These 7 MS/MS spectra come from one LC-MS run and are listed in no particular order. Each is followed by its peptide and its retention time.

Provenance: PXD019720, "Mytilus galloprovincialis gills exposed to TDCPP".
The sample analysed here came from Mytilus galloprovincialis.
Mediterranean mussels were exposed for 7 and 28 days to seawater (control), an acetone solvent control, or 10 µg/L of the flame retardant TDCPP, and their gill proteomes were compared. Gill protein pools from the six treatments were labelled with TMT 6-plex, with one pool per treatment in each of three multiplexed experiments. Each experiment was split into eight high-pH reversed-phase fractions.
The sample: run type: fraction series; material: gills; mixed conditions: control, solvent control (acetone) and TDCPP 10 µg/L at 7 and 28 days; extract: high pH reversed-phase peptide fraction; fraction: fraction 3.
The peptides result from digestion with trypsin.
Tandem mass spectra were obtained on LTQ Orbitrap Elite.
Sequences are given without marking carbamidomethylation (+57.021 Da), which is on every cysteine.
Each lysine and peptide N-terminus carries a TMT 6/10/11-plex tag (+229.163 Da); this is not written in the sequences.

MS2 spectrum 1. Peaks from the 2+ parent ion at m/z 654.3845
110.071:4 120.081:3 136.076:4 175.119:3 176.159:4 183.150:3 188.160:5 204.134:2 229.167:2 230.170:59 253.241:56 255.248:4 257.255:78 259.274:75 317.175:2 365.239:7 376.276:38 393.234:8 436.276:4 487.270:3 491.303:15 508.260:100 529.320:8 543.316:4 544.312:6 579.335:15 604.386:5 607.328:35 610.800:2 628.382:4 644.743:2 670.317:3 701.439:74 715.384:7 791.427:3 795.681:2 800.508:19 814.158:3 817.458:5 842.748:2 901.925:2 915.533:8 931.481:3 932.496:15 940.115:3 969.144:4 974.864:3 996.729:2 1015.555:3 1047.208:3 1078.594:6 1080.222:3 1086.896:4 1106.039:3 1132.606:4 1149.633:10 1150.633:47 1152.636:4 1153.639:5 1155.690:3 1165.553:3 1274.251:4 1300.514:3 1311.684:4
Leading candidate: YDVPIDK - 0.99
Assignments:
* 136.076 = immonium Y
* 230.170 = whole tag
* 365.239 = a(1)
* 376.276 = y(1)
* 393.234 = b(1)
* 491.303 = y(2)
* 508.260 = b(2)
* 579.335 = a(3)
* 604.386 = y(3)
* 607.328 = b(3)
* 701.439 = y(4)
* 800.508 = y(5)
* 817.458 = b(5)
* 915.533 = y(6)
* 932.496 = b(6)
Recorded at 109.7 min

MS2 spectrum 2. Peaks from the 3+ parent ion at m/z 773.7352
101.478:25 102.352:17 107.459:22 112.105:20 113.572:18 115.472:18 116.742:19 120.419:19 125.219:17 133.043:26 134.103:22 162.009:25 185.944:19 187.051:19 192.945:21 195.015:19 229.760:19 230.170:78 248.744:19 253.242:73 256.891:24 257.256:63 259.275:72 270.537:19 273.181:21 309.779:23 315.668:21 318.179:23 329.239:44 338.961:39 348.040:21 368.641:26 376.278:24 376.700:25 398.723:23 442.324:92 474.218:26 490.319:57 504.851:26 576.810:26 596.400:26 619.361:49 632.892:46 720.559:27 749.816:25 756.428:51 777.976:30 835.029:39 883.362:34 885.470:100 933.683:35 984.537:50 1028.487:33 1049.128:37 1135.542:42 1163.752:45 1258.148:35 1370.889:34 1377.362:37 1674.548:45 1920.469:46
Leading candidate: VIPGCEVTVGSDQEEGGK - 0.99
Assignments:
* 133.043 = immonium C(cam)
* 230.170 = whole tag
* 329.239 = b(1)
* 376.278 = y(1)
* 442.324 = b(2)
* 490.319 = y(3)
* 596.400 = b(4)
* 619.361 = y(4)
* 756.428 = b(5)
* 885.470 = b(6)
* 984.537 = b(7)
* 1135.542 = y(9)
Recorded at 120.6 min

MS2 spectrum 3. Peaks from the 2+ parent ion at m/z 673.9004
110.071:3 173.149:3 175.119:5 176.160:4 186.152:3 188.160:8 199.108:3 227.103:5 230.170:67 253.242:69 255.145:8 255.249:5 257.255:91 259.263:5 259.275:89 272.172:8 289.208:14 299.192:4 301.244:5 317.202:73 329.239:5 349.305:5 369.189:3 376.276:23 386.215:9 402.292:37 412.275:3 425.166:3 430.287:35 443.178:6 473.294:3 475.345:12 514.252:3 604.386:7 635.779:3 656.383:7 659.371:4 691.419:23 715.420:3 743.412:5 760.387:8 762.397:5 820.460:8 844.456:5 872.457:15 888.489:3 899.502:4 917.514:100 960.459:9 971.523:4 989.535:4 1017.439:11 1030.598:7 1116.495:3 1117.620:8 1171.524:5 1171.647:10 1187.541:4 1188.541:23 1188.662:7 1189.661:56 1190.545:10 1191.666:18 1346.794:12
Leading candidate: SIPESEVK - 0.99
Assignments:
* 230.170 = whole tag
* 289.208 = a(1)
* 317.202 = b(1)
* 376.276 = y(1)
* 402.292 = a(2)
* 412.275 = b(2)-H2O
* 430.287 = b(2)
* 443.178 = int(PESE)
* 475.345 = y(2)
* 604.386 = y(3)
* 656.383 = b(4)
* 691.419 = y(4)
* 715.420 = a(5)
* 743.412 = b(5)
* 820.460 = y(5)
* 844.456 = a(6)
* 872.457 = b(6)
* 899.502 = y(6)-H2O
* 917.514 = y(6)
* 971.523 = b(7)
* 1030.598 = y(7)
* 1346.794 = parent
Recorded at 81.8 min

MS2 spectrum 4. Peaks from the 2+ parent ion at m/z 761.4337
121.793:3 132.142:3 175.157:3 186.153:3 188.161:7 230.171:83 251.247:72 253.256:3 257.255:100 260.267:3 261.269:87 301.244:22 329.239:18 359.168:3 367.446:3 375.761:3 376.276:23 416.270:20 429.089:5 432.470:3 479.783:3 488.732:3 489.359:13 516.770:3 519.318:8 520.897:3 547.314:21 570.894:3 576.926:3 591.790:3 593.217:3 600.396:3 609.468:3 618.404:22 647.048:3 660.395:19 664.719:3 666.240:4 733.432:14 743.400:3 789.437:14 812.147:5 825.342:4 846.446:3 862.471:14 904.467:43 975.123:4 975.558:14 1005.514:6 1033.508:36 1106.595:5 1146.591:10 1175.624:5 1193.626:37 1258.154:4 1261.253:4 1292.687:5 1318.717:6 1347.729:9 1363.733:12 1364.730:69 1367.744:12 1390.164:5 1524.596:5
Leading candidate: VSMLEDEIK - 0.99
Assignments:
* 230.171 = whole tag
* 301.244 = a(1)
* 329.239 = b(1)
* 376.276 = y(1)
* 416.270 = b(2)
* 489.359 = y(2)
* 519.318 = a(3)
* 547.314 = b(3)
* 600.396 = y(3)-H2O
* 618.404 = y(3)
* 660.395 = b(4)
* 733.432 = y(4)
* 789.437 = b(5)
* 862.471 = y(5)
* 904.467 = b(6)
* 975.558 = y(6)
* 1005.514 = a(7)
* 1033.508 = b(7)
* 1106.595 = y(7)
* 1146.591 = b(8)
* 1175.624 = y(8)-H2O
* 1193.626 = y(8)
Recorded at 140.2 min

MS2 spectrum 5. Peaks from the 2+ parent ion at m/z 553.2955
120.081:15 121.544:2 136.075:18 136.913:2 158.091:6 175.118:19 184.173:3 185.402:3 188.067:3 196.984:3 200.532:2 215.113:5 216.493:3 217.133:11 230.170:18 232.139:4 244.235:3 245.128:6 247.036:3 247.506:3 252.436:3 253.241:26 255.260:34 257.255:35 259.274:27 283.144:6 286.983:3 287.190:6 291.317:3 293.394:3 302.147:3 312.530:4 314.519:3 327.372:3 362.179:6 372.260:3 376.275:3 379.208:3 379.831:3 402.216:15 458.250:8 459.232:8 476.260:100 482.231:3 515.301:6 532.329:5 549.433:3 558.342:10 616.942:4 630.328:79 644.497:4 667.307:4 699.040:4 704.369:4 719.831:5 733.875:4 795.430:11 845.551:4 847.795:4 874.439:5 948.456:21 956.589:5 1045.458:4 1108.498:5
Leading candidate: GDLDPFGR - 0.99
Assignments:
* 120.081 = immonium F
* 158.091 = y(1)-NH3
* 175.118 = y(1)
* 215.113 = y(2)-NH3
* 217.133 = int(PF-CO)
* 230.170 = whole tag
* 232.139 = y(2)
* 245.128 = int(PF)
* 287.190 = b(1)
* 302.147 = int(PFG)
* 362.179 = y(3)-NH3
* 379.208 = y(3)
* 402.216 = b(2)
* 458.250 = y(4)-H2O
* 459.232 = y(4)-NH3
* 476.260 = y(4)
* 515.301 = b(3)
* 630.328 = b(4)
* 704.369 = y(6)
* 874.439 = b(6)
Recorded at 116.9 min

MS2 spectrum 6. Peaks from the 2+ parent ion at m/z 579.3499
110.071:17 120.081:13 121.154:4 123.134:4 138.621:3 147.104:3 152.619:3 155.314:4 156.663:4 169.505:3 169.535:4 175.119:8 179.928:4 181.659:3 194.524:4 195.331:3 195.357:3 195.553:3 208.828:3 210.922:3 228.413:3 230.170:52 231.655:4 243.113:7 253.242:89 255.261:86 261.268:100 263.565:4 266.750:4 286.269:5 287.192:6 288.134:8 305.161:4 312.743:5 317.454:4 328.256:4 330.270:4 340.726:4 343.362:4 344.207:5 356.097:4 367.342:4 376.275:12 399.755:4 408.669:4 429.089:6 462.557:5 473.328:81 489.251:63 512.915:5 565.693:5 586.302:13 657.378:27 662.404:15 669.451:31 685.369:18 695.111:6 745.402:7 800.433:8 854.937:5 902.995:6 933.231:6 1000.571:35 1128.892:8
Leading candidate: GSDPVPK - 0.90
Assignments:
* 230.170 = whole tag
* 287.192 = b(1)
* 376.275 = y(1)
* 473.328 = y(2)
* 489.251 = b(3)
* 586.302 = b(4)
* 657.378 = a(5)
* 669.451 = y(4)
* 685.369 = b(5)
Recorded at 60.6 min

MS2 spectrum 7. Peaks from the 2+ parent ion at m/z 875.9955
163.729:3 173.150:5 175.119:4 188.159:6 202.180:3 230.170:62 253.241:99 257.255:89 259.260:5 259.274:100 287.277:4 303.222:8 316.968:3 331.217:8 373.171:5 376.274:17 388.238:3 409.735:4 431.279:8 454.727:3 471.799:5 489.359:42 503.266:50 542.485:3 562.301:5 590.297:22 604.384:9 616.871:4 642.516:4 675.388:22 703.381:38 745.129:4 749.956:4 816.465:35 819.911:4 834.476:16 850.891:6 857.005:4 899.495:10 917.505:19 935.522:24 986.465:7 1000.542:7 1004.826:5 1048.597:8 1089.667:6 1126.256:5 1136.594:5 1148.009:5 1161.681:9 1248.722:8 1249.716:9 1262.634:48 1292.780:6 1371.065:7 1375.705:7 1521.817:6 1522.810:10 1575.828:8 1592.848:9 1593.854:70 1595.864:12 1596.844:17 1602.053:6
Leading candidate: TGDSLITTEDLK - 0.99
Assignments:
* 230.170 = whole tag
* 303.222 = a(1)
* 331.217 = b(1)
* 373.171 = int(GDSL)
* 376.274 = y(1)
* 388.238 = b(2)
* 489.359 = y(2)
* 503.266 = b(3)
* 562.301 = a(4)
* 590.297 = b(4)
* 604.384 = y(3)
* 675.388 = a(5)
* 703.381 = b(5)
* 816.465 = b(6)
* 834.476 = y(5)
* 899.495 = b(7)-H2O
* 917.505 = b(7)
* 935.522 = y(6)
* 1000.542 = b(8)-H2O
* 1048.597 = y(7)
* 1161.681 = y(8)
* 1248.722 = y(9)
* 1249.716 = y(9) 13C
* 1262.634 = b(10)
* 1375.705 = b(11)
Recorded at 127.5 min